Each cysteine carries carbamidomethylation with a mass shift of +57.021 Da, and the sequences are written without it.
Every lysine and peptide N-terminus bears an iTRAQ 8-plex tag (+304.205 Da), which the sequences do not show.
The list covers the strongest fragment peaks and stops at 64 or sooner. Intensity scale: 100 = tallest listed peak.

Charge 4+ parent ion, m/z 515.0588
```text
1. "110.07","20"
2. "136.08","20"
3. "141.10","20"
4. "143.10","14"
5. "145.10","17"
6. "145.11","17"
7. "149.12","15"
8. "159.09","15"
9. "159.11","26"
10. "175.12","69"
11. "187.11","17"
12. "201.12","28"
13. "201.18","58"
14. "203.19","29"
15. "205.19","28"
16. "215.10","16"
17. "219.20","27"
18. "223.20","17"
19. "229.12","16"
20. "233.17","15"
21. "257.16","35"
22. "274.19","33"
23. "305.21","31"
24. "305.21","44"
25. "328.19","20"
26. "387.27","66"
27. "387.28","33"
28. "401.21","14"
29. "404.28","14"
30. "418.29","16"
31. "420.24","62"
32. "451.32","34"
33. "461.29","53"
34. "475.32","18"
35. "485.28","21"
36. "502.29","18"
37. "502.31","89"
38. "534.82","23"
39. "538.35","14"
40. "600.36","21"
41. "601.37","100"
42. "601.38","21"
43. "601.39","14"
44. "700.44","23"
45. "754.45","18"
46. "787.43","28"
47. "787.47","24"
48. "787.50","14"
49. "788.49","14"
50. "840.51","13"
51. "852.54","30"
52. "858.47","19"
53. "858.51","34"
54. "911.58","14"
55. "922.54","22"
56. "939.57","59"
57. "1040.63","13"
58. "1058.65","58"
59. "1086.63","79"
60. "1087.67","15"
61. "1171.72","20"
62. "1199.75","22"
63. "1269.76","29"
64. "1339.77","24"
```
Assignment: DKSFLASVVDIVR 0.99
Modifications: only the fixed ones
Intensity explained: 59%
Bonds covered: 12 of 12
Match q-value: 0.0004
From protein: Pyridoxal kinase (PDXK, A0ABI7XNQ4)
Taxon: Felis catus
Observed mass: 2056.206 Da
Residues whose order the peaks leave open: none
Peak identities:
ion	m/z
int SV-CO	159.11
y1	175.12
int SV	187.11
int DI-CO	201.12
int DI	229.12
y2-NH3	257.16
y2	274.19
cleaved tag	305.21
int VDI	328.19
y3	387.27
b1	420.24
b3-H2O++	461.29
y4-NH3	485.28
y4	502.31
b4-H2O++	534.82
b5++	600.36
y5	601.37
y6	700.44
y7	787.47
y8-H2O	840.51
b2	852.54
y8	858.51
a3	911.58
b3-NH3	922.54
b3	939.57
a4	1058.65
b4	1086.63
b7-H2O	1339.77

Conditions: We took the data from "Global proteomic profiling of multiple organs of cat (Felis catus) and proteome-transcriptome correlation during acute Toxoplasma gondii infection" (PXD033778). Biological source: Felis catus. Experimental condition: time: 7 days post-infection. The proteins underwent trypsin digestion. Measurements were performed with TripleTOF 5600 as the instrument.